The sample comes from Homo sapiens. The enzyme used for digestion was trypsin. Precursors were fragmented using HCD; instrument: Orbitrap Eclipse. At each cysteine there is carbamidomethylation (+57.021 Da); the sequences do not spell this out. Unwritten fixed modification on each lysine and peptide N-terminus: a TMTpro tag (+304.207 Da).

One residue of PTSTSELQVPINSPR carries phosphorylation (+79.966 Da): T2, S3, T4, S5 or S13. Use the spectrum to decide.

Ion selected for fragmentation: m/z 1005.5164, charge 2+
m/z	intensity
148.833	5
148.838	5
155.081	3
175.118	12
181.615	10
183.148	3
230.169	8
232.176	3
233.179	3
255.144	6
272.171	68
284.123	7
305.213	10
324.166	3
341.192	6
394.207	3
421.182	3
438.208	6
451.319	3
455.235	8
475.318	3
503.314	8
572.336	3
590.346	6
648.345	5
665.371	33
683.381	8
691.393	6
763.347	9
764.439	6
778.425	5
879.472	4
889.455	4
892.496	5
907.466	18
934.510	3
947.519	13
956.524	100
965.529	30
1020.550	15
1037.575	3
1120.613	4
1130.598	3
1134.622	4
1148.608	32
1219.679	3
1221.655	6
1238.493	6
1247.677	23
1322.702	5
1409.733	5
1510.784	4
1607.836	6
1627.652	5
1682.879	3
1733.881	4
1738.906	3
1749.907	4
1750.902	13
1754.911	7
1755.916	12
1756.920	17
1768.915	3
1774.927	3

The assignment to S13 agrees with b6 at 907.466, b8 at 1148.608 and b9 at 1247.677, while the assignment to S5 does not. What is seen for b6 at 907.466, b8 at 1148.608 and b9 at 1247.677 fits S13 and does not fit T4. The observation of b6 at 907.466, b8 at 1148.608 and b9 at 1247.677 is consistent with S13 and inconsistent with S3. The modification resides on S13; written in full, PTSTSELQVPINS(+79.97)PR.

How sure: very strong
Marked peaks: {"175.118": "y1", "272.171": "y2", "763.347": "y6", "503.314": "b2", "590.346": "b3", "691.393": "b4", "778.425": "b5", "907.466": "b6", "1020.550": "b7", "1148.608": "b8", "1247.677": "b9", "255.144": "y2-NH3", "341.192": "y3-H3PO4", "455.235": "y4-H3PO4", "665.371": "y6-H3PO4", "764.439": "y7-H3PO4", "892.496": "y8-H3PO4", "1134.622": "y10-H3PO4", "1221.655": "y11-H3PO4", "1322.702": "y12-H3PO4", "1409.733": "y13-H3PO4", "1510.784": "y14-H3PO4", "572.336": "b3-H2O", "889.455": "b6-H2O", "1130.598": "b8-H2O", "475.318": "a2", "879.472": "a6", "1120.613": "a8", "1219.679": "a9", "956.524": "precursor-H3PO4++", "305.213": "whole tag"}